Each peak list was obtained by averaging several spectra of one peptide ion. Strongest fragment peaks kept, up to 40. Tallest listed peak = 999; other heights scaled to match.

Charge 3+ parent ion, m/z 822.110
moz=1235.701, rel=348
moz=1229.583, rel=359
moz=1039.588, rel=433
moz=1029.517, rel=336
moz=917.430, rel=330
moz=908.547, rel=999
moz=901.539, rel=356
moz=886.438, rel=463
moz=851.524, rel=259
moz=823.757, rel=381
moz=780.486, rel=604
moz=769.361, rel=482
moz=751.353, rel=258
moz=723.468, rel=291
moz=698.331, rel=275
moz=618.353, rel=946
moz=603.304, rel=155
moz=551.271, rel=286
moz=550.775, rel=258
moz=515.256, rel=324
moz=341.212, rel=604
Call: EGPETIAAFIAEPVMGAGGVILPPK (0.90)
Modified residues: none
Theoretical neutral mass: 2463.3083 Da
Order taken from the database: E1-A7, F9-I10, A11-E12, P13-V14, G19-L22, P23-K25
Peak labels:
341.212  y_3
723.468  y_7
780.486  y_8
851.524  y_9
908.547  y_10
1039.588  y_11
1235.701  y_13
618.353  y_13^2
698.331  b_7
769.361  b_8
1029.517  b_10
1229.583  b_12
751.353  b_8-18

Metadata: The specimen is from Zea mays. Dissociation method: CID.